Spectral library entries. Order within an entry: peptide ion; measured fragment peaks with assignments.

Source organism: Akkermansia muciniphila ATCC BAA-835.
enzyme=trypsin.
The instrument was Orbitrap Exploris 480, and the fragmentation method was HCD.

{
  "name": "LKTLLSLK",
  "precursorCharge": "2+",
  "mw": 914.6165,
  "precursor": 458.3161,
  "msms": {"129.102": [1000, "y1-H2O"], "130.086": [43, "y1-NH3"], "147.113": [82, "y1"], "171.149": 12, "187.144": [16, "internal-TL-CO"], "197.164": 17, "215.139": [38, "internal-TL"], "225.159": [30, "b2-NH3"], "242.186": [133, "b2"], "260.197": [43, "y2"], "281.197": 15, "296.197": [12, "internal-LLS-H2O"], "314.206": [11, "internal-LLS"], "325.223": [12, "b3-H2O"], "328.222": [23, "internal-TLL"], "329.221": [15, "y3-H2O"], "343.234": [31, "b3"], "347.229": [108, "y3"], "379.233": 16, "392.768": [27, "y7-H2O++"], "393.260": [76, "y7-NH3++"], "397.245": 73, "401.774": [181, "y7++"], "415.256": [45, "internal-TLLS"], "449.310": [130, "parent-H2O++"], "456.319": [13, "b4"], "460.313": [96, "y4"], "492.317": 13, "510.328": 30, "573.397": [129, "y5"], "638.422": [26, "b6-H2O"], "656.436": [102, "b6"], "674.444": [911, "y6"], "684.430": 12, "716.402": 21, "751.507": [18, "b7-H2O"], "784.525": [19, "y7-H2O"], "785.518": [14, "y7-NH3"], "802.539": [161, "y7"]}
}
Reliability: firm

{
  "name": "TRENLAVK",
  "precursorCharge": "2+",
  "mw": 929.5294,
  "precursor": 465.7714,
  "msms": {"101.108": [14, "imm. K"], "129.102": [281, "y1-H2O"], "130.086": [286, "y1-NH3"], "147.113": [463, "y1"], "228.171": [33, "y2-H2O"], "241.129": [27, "b2-NH3"], "246.181": [192, "y2"], "258.157": [11, "b2"], "293.669": 123, "299.155": [16, "b5-NH3++"], "307.666": [75, "b5++"], "317.218": [37, "y3"], "320.674": 24, "329.188": 45, "334.672": [31, "b6-NH3++"], "343.184": [53, "b6++"], "443.758": 52, "456.766": [30, "parent-H2O++"], "457.259": [50, "parent-NH3++"], "484.216": [13, "b4-NH3"], "501.241": [174, "b4"], "527.260": 10, "544.343": [10, "y5"], "572.283": 11, "586.331": [88, "a5"], "597.298": [16, "b5-NH3"], "598.320": 10, "613.344": 20, "614.326": [421, "b5"], "641.339": 21, "657.368": [223, "a6"], "668.332": [28, "b6-NH3"], "673.386": [32, "y6"], "684.377": 10, "685.362": [1000, "b6"], "712.409": 15, "740.411": 17, "756.436": [413, "a7"], "784.431": [512, "b7"], "801.458": 38, "802.447": 49}
}
Reliability: firm

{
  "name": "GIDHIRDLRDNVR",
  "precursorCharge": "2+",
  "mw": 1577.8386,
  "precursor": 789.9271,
  "msms": {"129.102": 18, "158.093": [11, "y1-NH3"], "175.119": [84, "y1"], "274.187": [12, "y2"], "359.240": 36, "371.201": [15, "y3-NH3"], "388.230": [109, "y3"], "431.214": 11, "486.235": [17, "y4-NH3"], "503.257": [38, "y4"], "569.309": 23, "596.317": [17, "b10++"], "616.339": 22, "617.347": 31, "626.341": 18, "638.354": [91, "y10-H2O++"], "638.849": [109, "y10-NH3++"], "639.342": 25, "647.359": [306, "y10++"], "662.341": 20, "692.381": [28, "b6"], "696.365": [12, "y11-NH3++"], "702.871": [59, "b12++"], "709.420": 10, "710.403": 12, "711.876": 252, "745.422": 30, "746.412": 10, "747.408": 20, "750.904": 23, "751.400": 35, "754.419": 17, "755.399": 12, "759.910": 184, "762.395": 25, "763.410": 15, "763.896": 26, "768.916": 152, "771.413": 22, "771.916": 141, "772.415": 276, "772.906": 96, "780.921": [863, "parent-H2O++"], "781.417": [1000, "parent-NH3++"], "807.412": [92, "b7"], "870.448": [18, "y7-NH3"], "887.469": [27, "y7"], "1076.592": [24, "b9"], "1093.620": 11, "1173.613": [11, "b10-H2O"], "1174.599": [15, "b10-NH3"], "1191.622": [64, "b10"], "1404.745": [11, "b12"]}
}
Reliability: firm